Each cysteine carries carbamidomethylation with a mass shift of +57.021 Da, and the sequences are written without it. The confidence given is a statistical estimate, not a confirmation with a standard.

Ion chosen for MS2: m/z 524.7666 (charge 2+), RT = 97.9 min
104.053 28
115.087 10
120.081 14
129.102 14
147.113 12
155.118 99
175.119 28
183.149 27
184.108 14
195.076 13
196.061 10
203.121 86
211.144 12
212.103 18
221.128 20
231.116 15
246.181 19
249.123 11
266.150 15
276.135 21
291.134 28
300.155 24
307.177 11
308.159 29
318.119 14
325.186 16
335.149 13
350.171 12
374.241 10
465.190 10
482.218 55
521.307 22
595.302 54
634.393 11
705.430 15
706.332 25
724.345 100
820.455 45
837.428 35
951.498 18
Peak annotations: y(1)+ at 175.119, y(2)+ at 335.149, y(3)+ at 482.218, y(4)+ at 595.302, y(5)+ at 724.345, y(6)+ at 837.428, b(2)+ at 212.103, b(3)+ at 325.186, y(2)-NH3+ at 318.119, y(3)-NH3+ at 465.190, y(5)-H2O+ at 706.332, b(2)-NH3+ at 195.076, b(3)-H2O+ at 307.177, b(3)-NH3+ at 308.159, a(2)+ at 184.108, int PL-CO at 183.149, int PL at 211.144, F immonium at 120.081
Likeliest peptide: NPLEIFCR
Match confidence: confident
Also possible: none found
Modifications: only the fixed ones | Chemical formula: C46H73N13O13S | Calculated mass: 1047.5172 Da | Error: +1.4 ppm | Share of listed intensity explained: 47% | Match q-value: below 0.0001 | Protein match: MIR domain-containing protein (CHLRE_16g665450v5, A0A2K3CTW4) | Order taken from the database: N1-P2

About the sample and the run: Sample origin: Chlamydomonas reinhardtii. The digesting enzyme was trypsin. Instrument: Q Exactive HF, HCD.